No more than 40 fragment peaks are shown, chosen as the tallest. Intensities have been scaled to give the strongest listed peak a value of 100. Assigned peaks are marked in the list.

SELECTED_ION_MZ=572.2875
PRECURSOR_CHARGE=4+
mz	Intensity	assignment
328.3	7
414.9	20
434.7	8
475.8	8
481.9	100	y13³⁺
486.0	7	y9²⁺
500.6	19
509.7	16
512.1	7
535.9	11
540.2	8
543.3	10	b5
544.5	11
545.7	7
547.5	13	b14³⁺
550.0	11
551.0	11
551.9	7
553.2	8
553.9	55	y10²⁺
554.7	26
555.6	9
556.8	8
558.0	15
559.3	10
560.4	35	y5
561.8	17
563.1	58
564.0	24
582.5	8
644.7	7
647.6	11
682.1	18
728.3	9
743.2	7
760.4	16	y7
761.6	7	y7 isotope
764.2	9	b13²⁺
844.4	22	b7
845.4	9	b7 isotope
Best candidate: DKIADWDPHTHPIISEQAGR
Confidence: 90%
Competing matches: -
Formula: C100H152N30O32; Error: +0.9 ppm; Intensity explained: 42%; Bonds covered: 7 of 19; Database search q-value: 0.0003; Order taken from the database: D1-D5, W6-D7, P8-T10, P12-I13, E16-R20

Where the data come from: Organisms in this study: Bathymodiolus thermophilus and Bathymodiolus azoricus. Conditions of this sample: material: gill tissue. Protein cleavage by trypsin. MS2 resolution: low (0.5 m/z tolerance).